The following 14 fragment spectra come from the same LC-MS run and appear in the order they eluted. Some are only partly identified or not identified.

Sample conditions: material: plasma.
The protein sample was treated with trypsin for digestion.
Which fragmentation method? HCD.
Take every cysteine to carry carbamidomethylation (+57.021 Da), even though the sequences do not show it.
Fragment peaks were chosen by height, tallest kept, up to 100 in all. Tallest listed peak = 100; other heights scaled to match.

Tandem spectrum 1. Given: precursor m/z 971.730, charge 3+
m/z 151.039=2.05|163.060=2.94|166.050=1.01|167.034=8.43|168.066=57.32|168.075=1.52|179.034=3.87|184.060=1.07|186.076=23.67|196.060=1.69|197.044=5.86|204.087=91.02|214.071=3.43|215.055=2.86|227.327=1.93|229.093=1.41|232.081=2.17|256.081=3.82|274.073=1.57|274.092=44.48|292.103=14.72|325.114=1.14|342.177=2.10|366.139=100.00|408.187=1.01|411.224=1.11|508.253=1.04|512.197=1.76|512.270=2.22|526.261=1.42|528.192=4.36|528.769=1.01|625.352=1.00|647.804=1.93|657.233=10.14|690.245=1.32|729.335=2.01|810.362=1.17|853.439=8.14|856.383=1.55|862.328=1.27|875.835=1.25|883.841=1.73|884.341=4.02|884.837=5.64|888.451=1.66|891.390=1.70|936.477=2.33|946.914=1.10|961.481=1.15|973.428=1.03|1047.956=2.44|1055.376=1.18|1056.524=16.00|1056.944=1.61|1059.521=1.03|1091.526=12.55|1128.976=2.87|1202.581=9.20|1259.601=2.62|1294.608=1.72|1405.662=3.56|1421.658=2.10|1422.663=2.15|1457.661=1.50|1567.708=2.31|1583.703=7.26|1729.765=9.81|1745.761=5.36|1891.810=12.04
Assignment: NN[+2059.7349]LTTYK
P(correct): 0.90
Labelled peaks:
- 411.224: y3+
- 512.270: y4+
- 625.352: y5+
- 229.093: b2+
- 342.177: b3+
- 526.261: b5-H2O+
- 168.066: oxonium HexNAc-2H2O
- 186.076: oxonium HexNAc-H2O
- 204.087: oxonium HexNAc
- 274.092: oxonium NeuAc-H2O
- 292.103: oxonium NeuAc
- 366.139: oxonium HexHexNAc
- 512.197: oxonium HexHexNAcFuc
- 528.192: oxonium Hex2HexNAc
- 528.769: Y1++
- 657.233: oxonium HexHexNAcNeuAc
- 853.439: Y0+
- 1056.524: Y1+
- 1202.581: Y1+Fuc+
- 1259.601: Y2+
- 1405.662: Y2+Fuc+
- 1421.658: Y3+
- 1583.703: Y4+
- 1745.761: Y5+
- 1422.663: Y3+ iso1

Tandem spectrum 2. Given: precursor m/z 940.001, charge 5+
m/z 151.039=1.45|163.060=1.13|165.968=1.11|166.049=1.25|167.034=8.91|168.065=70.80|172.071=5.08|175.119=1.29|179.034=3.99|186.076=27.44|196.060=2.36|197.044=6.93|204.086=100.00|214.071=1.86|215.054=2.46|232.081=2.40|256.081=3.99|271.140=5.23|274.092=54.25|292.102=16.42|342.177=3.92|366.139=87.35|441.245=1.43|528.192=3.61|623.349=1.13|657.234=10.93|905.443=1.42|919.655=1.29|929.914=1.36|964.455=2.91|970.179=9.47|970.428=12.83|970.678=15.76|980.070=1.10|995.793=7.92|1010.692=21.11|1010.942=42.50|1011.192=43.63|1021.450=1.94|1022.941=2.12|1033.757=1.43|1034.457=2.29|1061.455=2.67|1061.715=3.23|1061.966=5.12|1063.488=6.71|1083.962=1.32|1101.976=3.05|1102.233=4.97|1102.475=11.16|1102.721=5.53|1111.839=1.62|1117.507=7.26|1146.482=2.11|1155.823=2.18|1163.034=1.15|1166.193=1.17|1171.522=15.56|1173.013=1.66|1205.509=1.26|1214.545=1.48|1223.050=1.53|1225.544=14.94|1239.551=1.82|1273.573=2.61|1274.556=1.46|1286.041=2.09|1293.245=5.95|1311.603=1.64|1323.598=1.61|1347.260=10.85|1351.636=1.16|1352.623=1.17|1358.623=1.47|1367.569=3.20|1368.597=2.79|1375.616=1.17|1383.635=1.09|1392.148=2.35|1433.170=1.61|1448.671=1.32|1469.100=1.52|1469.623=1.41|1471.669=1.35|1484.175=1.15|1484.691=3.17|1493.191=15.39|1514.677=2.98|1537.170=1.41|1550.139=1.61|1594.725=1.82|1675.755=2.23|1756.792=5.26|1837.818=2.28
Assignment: GNVAVTVSGHTCQHWSAQTPHTHN[+1913.6770]R
P(correct): 0.90
Labelled peaks:
- 175.119: y1+
- 1171.522: y20++
- 172.071: b2+
- 271.140: b3+
- 342.177: b4+
- 441.245: b5+
- 1311.603: b13+
- 1448.671: b14+
- 623.349: b7-H2O+
- 905.443: b10-NH3+
- 168.065: oxonium HexNAc-2H2O
- 186.076: oxonium HexNAc-H2O
- 204.086: oxonium HexNAc
- 274.092: oxonium NeuAc-H2O
- 292.102: oxonium NeuAc
- 366.139: oxonium HexHexNAc
- 528.192: oxonium Hex2HexNAc
- 657.234: oxonium HexHexNAcNeuAc
- 995.793: Y1+++
- 1063.488: Y2+++
- 1117.507: Y3+++
- 1225.544: Y5+++
- 1493.191: Y1++
- 1594.725: Y2++
- 1675.755: Y3++
- 1756.792: Y4++
- 1837.818: Y5++

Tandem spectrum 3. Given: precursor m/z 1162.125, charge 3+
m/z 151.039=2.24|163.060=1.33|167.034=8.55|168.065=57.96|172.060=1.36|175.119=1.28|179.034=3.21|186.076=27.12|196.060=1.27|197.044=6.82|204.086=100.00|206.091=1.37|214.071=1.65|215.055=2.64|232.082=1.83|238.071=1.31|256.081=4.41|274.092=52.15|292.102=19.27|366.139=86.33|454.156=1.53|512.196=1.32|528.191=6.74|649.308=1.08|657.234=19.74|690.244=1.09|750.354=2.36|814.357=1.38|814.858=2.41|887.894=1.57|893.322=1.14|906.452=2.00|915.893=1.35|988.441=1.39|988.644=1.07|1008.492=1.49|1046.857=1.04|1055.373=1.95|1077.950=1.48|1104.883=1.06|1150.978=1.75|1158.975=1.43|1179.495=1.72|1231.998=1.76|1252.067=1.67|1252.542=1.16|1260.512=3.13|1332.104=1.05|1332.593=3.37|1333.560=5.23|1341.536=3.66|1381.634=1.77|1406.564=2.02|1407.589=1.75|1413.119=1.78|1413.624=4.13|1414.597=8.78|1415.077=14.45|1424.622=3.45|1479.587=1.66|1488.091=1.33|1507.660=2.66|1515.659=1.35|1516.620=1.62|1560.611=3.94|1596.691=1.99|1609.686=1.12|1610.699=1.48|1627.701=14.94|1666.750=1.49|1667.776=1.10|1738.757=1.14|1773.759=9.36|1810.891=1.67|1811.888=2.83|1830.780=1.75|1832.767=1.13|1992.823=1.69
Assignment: unidentified

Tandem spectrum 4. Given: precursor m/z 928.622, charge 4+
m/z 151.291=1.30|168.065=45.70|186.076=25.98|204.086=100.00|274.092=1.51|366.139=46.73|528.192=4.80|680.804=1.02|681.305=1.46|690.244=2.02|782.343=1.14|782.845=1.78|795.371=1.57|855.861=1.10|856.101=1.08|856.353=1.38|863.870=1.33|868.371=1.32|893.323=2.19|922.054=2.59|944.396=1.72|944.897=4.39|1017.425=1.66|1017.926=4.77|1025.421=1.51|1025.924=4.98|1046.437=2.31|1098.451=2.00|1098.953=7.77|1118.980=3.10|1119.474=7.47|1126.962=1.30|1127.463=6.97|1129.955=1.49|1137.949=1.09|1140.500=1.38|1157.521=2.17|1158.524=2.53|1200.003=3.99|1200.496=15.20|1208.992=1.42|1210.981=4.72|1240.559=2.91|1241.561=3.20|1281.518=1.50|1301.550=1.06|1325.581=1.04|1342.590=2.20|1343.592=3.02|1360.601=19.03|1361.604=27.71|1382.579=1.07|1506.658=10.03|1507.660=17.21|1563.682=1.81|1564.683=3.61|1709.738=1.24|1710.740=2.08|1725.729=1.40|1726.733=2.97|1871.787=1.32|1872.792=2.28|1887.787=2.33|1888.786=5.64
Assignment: none found

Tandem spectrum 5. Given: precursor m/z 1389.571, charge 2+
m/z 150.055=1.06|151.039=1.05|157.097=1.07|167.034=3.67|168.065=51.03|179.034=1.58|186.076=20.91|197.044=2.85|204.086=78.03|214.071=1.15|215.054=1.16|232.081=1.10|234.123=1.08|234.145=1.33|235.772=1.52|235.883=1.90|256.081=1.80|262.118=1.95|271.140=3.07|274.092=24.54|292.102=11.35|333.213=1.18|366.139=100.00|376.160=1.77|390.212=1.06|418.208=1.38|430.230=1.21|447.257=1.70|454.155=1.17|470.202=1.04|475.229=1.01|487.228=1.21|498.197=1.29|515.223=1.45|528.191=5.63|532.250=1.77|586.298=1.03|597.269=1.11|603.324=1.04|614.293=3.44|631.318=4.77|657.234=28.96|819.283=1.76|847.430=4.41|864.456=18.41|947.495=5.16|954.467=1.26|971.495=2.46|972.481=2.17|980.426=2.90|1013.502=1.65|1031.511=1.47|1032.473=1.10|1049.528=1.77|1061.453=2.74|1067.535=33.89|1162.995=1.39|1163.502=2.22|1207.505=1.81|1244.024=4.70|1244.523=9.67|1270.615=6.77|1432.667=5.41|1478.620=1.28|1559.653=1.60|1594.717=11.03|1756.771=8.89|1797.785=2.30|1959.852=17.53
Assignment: GVNFN[+1913.6770]VSK
P(correct): 0.90
Labelled peaks:
- 234.145: y2+
- 333.213: y3+
- 447.257: y4+
- 157.097: b2+
- 271.140: b3+
- 418.208: b4+
- 532.250: b5+
- 631.318: b6+
- 430.230: y4-NH3+
- 515.223: b5-NH3+
- 614.293: b6-NH3+
- 390.212: a4+
- 603.324: a6+
- 168.065: oxonium HexNAc-2H2O
- 186.076: oxonium HexNAc-H2O
- 204.086: oxonium HexNAc
- 274.092: oxonium NeuAc-H2O
- 292.102: oxonium NeuAc
- 366.139: oxonium HexHexNAc
- 528.191: oxonium Hex2HexNAc
- 657.234: oxonium HexHexNAcNeuAc
- 864.456: Y0+
- 1067.535: Y1+
- 1270.615: Y2+
- 1432.667: Y3+
- 1594.717: Y4+
- 1756.771: Y5+
- 234.123: internal NF-CO
- 262.118: internal NF
- 376.160: internal NFN
- 475.229: internal VNFN

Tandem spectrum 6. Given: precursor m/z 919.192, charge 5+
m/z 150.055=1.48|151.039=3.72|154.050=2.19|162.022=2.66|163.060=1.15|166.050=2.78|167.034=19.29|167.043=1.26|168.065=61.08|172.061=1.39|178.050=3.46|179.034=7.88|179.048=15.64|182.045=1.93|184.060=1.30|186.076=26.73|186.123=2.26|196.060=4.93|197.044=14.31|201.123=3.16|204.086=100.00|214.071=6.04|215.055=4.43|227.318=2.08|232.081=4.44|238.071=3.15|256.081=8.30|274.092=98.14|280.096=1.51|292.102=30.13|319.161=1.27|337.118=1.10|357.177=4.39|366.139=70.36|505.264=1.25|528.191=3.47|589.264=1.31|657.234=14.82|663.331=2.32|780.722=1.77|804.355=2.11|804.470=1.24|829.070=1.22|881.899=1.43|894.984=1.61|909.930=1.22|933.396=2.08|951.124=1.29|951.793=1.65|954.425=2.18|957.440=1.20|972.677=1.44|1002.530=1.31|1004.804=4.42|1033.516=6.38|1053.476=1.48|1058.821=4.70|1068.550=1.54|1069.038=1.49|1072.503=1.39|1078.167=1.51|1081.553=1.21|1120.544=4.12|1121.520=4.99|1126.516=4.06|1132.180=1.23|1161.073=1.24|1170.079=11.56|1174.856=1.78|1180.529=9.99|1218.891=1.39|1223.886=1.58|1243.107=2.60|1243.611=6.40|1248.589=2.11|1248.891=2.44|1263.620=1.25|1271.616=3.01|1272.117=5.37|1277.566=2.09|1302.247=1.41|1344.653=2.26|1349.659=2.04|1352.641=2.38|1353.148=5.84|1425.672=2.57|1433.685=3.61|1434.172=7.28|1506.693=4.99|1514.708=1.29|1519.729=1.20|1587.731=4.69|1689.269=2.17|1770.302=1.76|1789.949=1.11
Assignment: QHRQSPPPATGNMSDALANAVCQR plus an N-glycan near 1986 Da; its composition is open
P(correct): 0.90
Labelled peaks:
- 1002.530: y9+
- 1506.693: y14+
- 804.355: y15++
- 319.161: b5++
- 1271.616: b12+
- 1072.503: b21++
- 168.065: oxonium HexNAc-2H2O
- 186.076: oxonium HexNAc-H2O
- 204.086: oxonium HexNAc
- 274.092: oxonium NeuAc-H2O
- 292.102: oxonium NeuAc
- 366.139: oxonium HexHexNAc
- 528.191: oxonium Hex2HexNAc
- 657.234: oxonium HexHexNAcNeuAc
- 1004.804: Y2+++
- 1053.476: Y2+Fuc+++
- 1058.821: Y3+++
- 1587.731: Y3++

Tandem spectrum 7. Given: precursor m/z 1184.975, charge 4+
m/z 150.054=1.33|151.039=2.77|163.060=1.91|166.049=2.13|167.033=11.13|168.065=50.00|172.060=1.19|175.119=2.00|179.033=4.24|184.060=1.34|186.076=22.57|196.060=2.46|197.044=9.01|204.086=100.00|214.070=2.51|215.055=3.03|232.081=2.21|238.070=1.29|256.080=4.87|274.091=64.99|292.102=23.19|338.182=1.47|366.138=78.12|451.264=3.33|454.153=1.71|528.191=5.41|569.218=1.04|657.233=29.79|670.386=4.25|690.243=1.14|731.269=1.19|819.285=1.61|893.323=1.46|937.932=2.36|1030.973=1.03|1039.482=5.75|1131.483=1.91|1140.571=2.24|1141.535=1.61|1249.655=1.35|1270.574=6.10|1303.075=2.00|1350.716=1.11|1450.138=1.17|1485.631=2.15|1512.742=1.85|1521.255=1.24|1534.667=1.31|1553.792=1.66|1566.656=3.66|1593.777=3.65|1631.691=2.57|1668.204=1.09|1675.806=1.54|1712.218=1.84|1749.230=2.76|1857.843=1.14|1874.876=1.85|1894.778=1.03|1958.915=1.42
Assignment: YNSQN[+2861.0001]QSNNQFVLYR selected as M+1
P(correct): 0.90
Labelled peaks:
- 175.119: y1+
- 338.182: y2+
- 451.264: y3+
- 1140.571: y9+
- 168.065: oxonium HexNAc-2H2O
- 186.076: oxonium HexNAc-H2O
- 204.086: oxonium HexNAc
- 274.091: oxonium NeuAc-H2O
- 292.102: oxonium NeuAc
- 366.138: oxonium HexHexNAc
- 528.191: oxonium Hex2HexNAc
- 657.233: oxonium HexHexNAcNeuAc
- 937.932: Y0++
- 1039.482: Y1++
- 1303.075: Y4++
- 1874.876: Y0+

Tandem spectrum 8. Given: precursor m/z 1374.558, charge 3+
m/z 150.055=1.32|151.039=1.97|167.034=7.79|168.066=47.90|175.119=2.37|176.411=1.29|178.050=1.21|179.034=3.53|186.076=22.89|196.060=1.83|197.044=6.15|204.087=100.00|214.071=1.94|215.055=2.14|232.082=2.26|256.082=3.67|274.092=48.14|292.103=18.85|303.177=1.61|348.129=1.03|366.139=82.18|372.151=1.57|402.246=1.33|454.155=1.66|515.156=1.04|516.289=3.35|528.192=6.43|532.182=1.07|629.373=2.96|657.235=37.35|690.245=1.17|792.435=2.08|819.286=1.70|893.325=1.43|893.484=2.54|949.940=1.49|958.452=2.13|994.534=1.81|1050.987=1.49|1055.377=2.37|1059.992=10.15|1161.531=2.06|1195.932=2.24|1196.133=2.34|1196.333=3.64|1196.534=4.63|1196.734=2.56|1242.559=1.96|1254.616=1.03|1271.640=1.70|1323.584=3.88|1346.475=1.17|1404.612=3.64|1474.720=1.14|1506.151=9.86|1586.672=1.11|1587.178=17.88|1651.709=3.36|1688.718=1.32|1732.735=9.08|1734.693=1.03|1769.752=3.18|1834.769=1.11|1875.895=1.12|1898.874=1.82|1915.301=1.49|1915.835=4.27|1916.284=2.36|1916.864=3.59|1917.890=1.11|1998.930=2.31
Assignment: QDQCIYN[+2204.7724]TTYLNVQR selected as M+1
P(correct): 0.90
Labelled peaks:
- 175.119: y1+
- 303.177: y2+
- 402.246: y3+
- 516.289: y4+
- 629.373: y5+
- 792.435: y6+
- 893.484: y7+
- 994.534: y8+
- 1271.640: y10+
- 372.151: b3+
- 532.182: b4+
- 1254.616: y10-NH3+
- 515.156: b4-NH3+
- 168.066: oxonium HexNAc-2H2O
- 186.076: oxonium HexNAc-H2O
- 204.087: oxonium HexNAc
- 274.092: oxonium NeuAc-H2O
- 292.103: oxonium NeuAc
- 366.139: oxonium HexHexNAc
- 528.192: oxonium Hex2HexNAc
- 657.235: oxonium HexHexNAcNeuAc
- 958.452: Y0++
- 1059.992: Y1++
- 1161.531: Y2++
- 1242.559: Y3++
- 1323.584: Y4++
- 1404.612: Y5++

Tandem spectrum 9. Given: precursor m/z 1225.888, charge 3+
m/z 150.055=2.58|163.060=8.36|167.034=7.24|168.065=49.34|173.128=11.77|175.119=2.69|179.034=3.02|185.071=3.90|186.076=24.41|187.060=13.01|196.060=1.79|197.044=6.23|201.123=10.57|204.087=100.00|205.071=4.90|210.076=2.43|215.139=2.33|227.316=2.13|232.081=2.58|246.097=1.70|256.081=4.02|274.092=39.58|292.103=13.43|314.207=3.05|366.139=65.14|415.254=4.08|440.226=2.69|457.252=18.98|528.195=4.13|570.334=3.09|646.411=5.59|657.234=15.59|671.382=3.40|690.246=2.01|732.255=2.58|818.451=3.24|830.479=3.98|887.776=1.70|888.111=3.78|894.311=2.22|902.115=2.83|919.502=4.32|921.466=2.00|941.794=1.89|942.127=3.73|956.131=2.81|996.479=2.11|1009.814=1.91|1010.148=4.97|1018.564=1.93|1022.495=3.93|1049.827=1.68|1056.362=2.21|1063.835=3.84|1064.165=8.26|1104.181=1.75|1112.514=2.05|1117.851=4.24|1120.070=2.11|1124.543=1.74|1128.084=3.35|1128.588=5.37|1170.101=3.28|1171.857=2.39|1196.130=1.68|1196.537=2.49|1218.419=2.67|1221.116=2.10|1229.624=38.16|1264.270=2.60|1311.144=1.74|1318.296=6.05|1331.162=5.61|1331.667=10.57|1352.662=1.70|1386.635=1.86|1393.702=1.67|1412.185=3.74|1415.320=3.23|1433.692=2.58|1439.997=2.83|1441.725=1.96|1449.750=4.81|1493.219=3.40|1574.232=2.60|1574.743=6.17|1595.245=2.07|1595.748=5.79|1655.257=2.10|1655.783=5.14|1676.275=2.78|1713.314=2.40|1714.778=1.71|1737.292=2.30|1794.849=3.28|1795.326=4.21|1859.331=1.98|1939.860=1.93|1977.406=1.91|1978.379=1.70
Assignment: unassigned

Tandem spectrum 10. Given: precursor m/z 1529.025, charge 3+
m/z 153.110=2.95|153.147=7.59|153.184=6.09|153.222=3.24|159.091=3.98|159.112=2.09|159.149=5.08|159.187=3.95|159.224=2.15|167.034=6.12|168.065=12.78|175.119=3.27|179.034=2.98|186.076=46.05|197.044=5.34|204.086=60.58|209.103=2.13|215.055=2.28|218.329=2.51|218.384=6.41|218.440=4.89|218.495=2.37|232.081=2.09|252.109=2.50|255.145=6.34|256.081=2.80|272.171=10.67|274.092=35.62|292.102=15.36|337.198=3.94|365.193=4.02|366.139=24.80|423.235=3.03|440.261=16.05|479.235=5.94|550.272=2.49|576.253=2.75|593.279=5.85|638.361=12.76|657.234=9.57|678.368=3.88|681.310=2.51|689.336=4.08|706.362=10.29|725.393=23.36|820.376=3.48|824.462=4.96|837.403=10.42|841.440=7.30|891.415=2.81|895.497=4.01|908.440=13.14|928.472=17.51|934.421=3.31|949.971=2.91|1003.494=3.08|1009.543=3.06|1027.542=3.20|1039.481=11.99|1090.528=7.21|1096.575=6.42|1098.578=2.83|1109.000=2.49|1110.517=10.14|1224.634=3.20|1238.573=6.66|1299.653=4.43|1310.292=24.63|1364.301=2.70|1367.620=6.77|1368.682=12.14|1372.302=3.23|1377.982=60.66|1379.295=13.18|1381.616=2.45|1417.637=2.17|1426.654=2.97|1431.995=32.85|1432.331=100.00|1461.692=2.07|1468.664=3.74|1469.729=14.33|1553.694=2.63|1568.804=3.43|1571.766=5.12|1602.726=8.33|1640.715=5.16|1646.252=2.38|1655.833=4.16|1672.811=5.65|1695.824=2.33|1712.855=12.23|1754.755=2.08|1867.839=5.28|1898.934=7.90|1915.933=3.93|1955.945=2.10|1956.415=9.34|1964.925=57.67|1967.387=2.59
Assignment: GVAHNNLMAMAQETGDNLYWGSVTGSQSNAVSPTPAPR with O-linked sugar of composition HexNAc1Hex1NeuAc1 (+656.228 Da); the site is not settled
P(correct): 0.90
Labelled peaks:
- 175.119: y1+
- 272.171: y2+
- 440.261: y4+
- 638.361: y6+
- 725.393: y7+
- 824.462: y8+
- 895.497: y9+
- 1009.543: y10+
- 1096.575: y11+
- 1224.634: y12+
- 1368.682: y14+
- 1469.729: y15+
- 1568.804: y16+
- 1655.833: y17+
- 1712.855: y18+
- 1898.934: y19+
- 949.971: y19++
- 365.193: b4+
- 479.235: b5+
- 593.279: b6+
- 706.362: b7+
- 837.403: b8+
- 908.440: b9+
- 1039.481: b10+
- 1110.517: b11+
- 1238.573: b12+
- 1367.620: b13+
- 1468.664: b14+
- 1640.715: b16+
- 1754.755: b17+
- 1867.839: b18+
- 934.421: b18++
- 1109.000: b20++
- 1602.726: b31++
- 1646.252: b32++
- 255.145: y2-NH3+
- 423.235: y4-NH3+
- 1695.824: y18-NH3+
- 576.253: b6-NH3+
- 689.336: b7-NH3+
- 820.376: b8-NH3+
- 891.415: b9-NH3+
- 337.198: a4+
- 678.368: a7+
- 168.065: oxonium HexNAc-2H2O
- 186.076: oxonium HexNAc-H2O
- 204.086: oxonium HexNAc
- 274.092: oxonium NeuAc-H2O
- 292.102: oxonium NeuAc
- 366.139: oxonium HexHexNAc
- 657.234: oxonium HexHexNAcNeuAc
- 1310.292: Y0+++
- 1377.982: Y1+++
- 1964.925: Y0++
- 209.103: internal AH
- 252.109: internal HN
- 159.091: immonium W

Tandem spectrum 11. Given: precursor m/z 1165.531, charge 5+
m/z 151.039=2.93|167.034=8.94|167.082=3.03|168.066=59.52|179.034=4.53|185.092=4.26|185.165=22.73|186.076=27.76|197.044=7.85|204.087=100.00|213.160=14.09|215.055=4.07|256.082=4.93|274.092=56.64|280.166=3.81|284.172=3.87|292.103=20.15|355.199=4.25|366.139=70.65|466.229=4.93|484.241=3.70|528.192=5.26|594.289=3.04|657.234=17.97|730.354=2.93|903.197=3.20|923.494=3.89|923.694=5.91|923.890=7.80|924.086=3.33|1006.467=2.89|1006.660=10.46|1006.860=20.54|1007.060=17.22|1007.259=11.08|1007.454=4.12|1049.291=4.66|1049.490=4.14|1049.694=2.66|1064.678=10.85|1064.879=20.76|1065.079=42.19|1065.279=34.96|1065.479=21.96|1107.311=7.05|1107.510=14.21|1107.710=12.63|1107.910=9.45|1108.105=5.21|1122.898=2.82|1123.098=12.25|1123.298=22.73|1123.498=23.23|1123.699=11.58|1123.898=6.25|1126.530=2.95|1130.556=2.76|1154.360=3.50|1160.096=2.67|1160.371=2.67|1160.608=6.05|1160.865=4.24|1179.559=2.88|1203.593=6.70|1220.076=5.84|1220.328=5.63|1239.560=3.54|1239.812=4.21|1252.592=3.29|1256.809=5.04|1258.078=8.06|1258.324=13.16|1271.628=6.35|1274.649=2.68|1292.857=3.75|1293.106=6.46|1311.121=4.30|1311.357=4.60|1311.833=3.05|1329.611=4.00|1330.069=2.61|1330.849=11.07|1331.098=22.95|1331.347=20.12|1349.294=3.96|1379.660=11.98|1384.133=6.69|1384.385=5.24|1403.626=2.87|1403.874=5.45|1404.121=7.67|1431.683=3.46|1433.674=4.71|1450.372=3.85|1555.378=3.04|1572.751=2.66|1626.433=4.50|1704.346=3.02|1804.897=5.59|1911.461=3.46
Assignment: unknown

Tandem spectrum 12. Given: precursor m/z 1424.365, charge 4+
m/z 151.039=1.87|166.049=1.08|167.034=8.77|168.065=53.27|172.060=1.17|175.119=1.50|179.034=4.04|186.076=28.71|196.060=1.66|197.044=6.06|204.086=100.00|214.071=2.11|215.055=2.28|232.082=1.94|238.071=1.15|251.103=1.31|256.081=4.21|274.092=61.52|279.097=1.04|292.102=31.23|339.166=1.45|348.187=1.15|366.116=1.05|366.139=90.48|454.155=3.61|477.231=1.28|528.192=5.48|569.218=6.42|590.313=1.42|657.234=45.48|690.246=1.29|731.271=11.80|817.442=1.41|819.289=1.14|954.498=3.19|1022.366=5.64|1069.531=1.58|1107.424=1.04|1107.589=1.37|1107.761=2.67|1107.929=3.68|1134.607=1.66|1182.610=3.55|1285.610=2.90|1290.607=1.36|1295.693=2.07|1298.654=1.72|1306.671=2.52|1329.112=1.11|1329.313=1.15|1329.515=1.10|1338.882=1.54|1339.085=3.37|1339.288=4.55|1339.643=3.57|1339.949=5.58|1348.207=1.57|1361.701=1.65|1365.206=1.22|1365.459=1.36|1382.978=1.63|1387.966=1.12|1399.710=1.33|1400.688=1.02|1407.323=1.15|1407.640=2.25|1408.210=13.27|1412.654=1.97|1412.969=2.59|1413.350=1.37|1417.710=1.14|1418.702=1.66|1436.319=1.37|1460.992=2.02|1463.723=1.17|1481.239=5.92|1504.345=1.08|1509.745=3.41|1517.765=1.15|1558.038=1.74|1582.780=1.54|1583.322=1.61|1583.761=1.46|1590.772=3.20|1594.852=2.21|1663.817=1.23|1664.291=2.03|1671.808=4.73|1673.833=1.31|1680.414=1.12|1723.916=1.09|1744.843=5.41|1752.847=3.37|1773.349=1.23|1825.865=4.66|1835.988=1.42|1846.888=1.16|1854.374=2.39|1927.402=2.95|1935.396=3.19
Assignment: AFEN[+3081.0947]VTDLQWLILDHNLLENSK selected as M+1
P(correct): 0.90
Labelled peaks:
- 348.187: y3+
- 477.231: y4+
- 590.313: y5+
- 817.442: y7+
- 954.498: y8+
- 1069.531: y9+
- 1182.610: y10+
- 1295.693: y11+
- 1594.852: y13+
- 1835.988: y15+
- 168.065: oxonium HexNAc-2H2O
- 186.076: oxonium HexNAc-H2O
- 204.086: oxonium HexNAc
- 274.092: oxonium NeuAc-H2O
- 292.102: oxonium NeuAc
- 366.139: oxonium HexHexNAc
- 528.192: oxonium Hex2HexNAc
- 657.234: oxonium HexHexNAcNeuAc
- 1306.671: Y0++
- 1408.210: Y1++
- 1481.239: Y1+Fuc++
- 1509.745: Y2++
- 1582.780: Y2+Fuc++
- 1590.772: Y3++
- 1671.808: Y4++
- 1752.847: Y5++

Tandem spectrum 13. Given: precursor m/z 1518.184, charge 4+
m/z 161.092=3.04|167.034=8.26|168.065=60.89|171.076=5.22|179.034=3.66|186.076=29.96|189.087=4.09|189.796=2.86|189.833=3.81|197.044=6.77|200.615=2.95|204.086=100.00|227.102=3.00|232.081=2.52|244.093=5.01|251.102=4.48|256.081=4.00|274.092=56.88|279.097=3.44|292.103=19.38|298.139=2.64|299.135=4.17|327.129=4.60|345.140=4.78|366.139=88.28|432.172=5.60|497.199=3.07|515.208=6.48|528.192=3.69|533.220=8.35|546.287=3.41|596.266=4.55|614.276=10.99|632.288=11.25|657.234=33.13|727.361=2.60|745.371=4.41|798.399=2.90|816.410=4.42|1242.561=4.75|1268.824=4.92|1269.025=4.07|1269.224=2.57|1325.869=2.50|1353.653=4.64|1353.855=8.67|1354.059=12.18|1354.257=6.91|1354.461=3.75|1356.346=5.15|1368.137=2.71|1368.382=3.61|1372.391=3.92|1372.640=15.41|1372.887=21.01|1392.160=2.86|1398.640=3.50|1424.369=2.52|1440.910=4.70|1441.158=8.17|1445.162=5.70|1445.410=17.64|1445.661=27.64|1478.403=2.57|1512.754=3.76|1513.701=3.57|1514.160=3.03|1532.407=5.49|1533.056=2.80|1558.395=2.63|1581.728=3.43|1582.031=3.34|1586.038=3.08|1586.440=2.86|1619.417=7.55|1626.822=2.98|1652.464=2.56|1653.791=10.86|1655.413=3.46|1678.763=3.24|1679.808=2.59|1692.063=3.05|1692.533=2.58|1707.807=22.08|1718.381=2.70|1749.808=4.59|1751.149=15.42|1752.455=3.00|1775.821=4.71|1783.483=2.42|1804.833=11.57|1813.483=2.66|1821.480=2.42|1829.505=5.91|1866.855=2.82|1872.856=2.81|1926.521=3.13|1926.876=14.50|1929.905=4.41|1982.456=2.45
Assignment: unidentified

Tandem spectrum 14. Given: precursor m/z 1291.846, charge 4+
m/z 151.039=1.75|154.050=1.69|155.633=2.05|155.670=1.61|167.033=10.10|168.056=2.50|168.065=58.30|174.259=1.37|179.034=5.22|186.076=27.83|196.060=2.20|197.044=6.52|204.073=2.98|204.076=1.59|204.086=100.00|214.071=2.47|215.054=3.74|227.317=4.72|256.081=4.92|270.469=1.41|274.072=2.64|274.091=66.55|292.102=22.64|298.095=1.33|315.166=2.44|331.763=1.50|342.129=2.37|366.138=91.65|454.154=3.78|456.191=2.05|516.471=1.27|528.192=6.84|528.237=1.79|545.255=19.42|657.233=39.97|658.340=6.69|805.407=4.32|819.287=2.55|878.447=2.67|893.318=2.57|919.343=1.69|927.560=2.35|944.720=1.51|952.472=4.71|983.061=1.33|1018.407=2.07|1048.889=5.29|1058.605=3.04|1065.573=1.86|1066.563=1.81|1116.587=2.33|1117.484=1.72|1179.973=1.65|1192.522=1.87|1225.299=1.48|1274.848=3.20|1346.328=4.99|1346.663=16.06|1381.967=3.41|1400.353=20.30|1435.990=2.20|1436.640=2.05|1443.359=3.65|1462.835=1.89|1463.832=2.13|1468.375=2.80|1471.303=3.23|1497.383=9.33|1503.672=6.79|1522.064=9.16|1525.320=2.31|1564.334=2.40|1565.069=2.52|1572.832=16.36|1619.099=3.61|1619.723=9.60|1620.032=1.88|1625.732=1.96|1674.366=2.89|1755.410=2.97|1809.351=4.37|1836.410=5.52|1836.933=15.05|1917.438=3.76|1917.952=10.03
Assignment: KLSSWVLLMKYLGNATAIFFLPDEGK plus an N-glycan near 2223 Da; its composition is open
P(correct): 0.90
Labelled peaks:
- 545.255: y5+
- 658.340: y6+
- 805.407: y7+
- 952.472: y8+
- 878.447: y16++
- 927.560: b8+
- 1058.605: b9+
- 1462.835: b12+
- 315.166: y3-H2O+
- 168.065: oxonium HexNAc-2H2O
- 186.076: oxonium HexNAc-H2O
- 204.086: oxonium HexNAc
- 366.138: oxonium HexHexNAc
- 528.192: oxonium Hex2HexNAc
- 1048.889: Y1+++
- 1116.587: Y2+++
- 1471.303: Y0++
- 1572.832: Y1++
- 1674.366: Y2++
- 1755.410: Y3++
- 1836.410: Y4++
- 1917.438: Y5++
- 342.129: internal PDE
- 1463.832: b12+ iso1
- 1917.952: Y5++ iso1